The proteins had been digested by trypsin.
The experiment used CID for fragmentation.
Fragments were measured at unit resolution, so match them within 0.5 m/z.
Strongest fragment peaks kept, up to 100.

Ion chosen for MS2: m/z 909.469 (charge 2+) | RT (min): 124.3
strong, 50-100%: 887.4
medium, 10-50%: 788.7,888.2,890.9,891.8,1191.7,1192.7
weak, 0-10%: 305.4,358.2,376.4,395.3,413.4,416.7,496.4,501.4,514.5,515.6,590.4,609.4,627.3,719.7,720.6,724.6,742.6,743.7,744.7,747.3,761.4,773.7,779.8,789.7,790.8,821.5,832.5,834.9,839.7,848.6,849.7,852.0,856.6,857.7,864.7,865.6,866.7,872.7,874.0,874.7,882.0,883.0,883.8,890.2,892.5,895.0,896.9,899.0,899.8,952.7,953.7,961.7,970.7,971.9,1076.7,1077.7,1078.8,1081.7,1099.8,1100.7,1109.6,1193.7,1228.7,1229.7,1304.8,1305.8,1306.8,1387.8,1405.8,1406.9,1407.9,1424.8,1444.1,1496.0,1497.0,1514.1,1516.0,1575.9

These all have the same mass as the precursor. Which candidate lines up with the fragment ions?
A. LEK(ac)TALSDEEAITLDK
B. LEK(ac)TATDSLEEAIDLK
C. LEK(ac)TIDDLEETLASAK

C = LEK(ac)TIDDLEETLASAK. b and y ions with a match: 10 for A, 10 for B and 21 for C.

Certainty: 0.90
Peak assignments: 376.4: y(4), 413.4: b(3), 514.5: b(4), 515.6: b(4) isotope, 590.4: y(6), 609.4: b(5)-H2O, 719.7: y(7), 720.6: y(7) isotope, 742.6: b(6), 788.7: y(14)^2, 848.6: y(8), 849.7: y(8) isotope, 857.7: b(7), 961.7: y(9), 970.7: b(8), 1076.7: y(10), 1077.7: y(10) isotope, 1081.7: b(9)-H2O, 1191.7: y(11), 1192.7: y(11) isotope, 1304.8: y(12), 1305.8: y(12) isotope, 1405.8: y(13), 1406.9: y(13) isotope